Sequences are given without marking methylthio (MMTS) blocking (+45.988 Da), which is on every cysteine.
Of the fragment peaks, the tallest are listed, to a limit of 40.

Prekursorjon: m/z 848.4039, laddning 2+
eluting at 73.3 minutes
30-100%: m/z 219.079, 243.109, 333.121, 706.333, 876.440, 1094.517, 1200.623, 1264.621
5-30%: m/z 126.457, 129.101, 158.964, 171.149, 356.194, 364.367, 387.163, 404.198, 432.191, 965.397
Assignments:
219.079: b2
1264.621: y13
333.121: b3
1094.517: y11
876.440: y9
1200.623: y13-CH4SO
706.333: y7
432.191: b4
129.101: y1-H2O
404.198: a4
Rank 1: M(+15.99)ANVGIAM(+15.99)GINGSDVSK, highly likely, 90%
PTMs: oxidation on M1 and oxidation on M8; Calculated monoisotopic mass: 1694.7968 Da; Mass error: -2.1 ppm; Share of listed intensity explained: 72%; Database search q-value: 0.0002; Precursor neutral mass: 1694.793 Da; Order not fixed by the main ion series: M1-A2, G5-I6, A7-M8, G9-I10, N11-K17

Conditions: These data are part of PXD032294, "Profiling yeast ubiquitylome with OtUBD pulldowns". Sample: Saccharomyces cerevisiae. The sample: material: whole cell lysate, affinity pulldown eluate; medium: YPD; time: mid-exponential phase. For digestion, trypsin was used. Mass spectrometer used: Q Exactive.